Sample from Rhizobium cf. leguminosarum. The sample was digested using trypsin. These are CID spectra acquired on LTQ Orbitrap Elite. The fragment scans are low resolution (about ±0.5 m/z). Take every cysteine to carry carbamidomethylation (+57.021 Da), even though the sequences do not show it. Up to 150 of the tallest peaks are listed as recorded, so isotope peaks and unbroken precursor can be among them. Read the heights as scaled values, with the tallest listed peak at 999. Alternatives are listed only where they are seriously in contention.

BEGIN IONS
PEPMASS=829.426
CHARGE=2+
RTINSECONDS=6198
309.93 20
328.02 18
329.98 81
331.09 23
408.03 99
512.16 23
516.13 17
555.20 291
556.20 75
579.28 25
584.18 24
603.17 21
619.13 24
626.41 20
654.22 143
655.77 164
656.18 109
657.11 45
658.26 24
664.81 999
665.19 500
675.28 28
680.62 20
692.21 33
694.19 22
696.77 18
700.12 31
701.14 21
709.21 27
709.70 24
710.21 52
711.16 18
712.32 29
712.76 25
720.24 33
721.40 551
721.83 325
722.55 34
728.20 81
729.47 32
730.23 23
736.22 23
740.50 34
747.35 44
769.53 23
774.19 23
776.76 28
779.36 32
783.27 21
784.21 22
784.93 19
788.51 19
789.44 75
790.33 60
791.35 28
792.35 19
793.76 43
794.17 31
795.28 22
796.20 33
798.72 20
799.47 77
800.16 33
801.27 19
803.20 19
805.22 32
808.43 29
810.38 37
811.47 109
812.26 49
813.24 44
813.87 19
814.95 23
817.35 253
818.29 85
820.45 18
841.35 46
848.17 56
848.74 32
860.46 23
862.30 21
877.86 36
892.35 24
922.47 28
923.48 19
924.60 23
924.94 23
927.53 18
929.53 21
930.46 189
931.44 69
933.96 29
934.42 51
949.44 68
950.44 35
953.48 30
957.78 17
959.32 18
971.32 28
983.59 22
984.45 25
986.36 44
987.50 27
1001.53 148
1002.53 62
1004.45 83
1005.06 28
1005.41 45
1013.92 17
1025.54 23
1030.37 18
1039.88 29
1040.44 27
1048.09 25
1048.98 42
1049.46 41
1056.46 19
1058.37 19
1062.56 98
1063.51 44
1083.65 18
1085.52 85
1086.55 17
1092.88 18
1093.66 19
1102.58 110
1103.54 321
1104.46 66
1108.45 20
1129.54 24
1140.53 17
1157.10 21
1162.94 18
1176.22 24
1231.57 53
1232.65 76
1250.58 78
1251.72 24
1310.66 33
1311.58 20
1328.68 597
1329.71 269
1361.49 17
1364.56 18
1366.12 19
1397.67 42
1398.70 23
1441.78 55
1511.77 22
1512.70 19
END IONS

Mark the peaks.
y11 2+ 664.81; y11 1328.68; y12 2+ 721.40; b10 1103.54; y4 555.20; y11 iso1 1329.71; y6 817.35; y7 930.46; y11-H2O 2+ 655.77; y8 1001.53; y5 654.22; y9 1102.58; y3 408.03; y6 iso1 818.29; b10-H2O or y9-NH3 1085.52; b9 1004.45; b7 728.20; b3 329.98; b11 1250.58; b11-H2O 1232.65; y7 iso1 931.44; b10 iso1 1104.46; y8 iso1 1002.53; y12 1441.78; y10 1231.57; b7-H2O 710.21; b8 841.35; b9-H2O 986.36; b12 1397.67; y11-H2O 1310.66; b9-H2O iso1 987.50; y8-NH3 984.45; b11 iso1 1251.72; b12 iso1 1398.70; b13 1511.77; b13 iso1 1512.70; b7-H2O iso1 711.16

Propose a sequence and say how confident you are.
SELPETALYVFFNK
Assignment confidence: very high, 99%
Other possibilities: -

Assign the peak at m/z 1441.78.
m/z 1441.78 = y12; the last 12 residues (LPETALYVFFNK), charge 1+.

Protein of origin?
3-deoxy-manno-octulosonate cytidylyltransferase (A4U53_02020, A0A179BQT7, Rhizobium leguminosarum), residues 52 to 65; it is shared, with other genes numbering 5.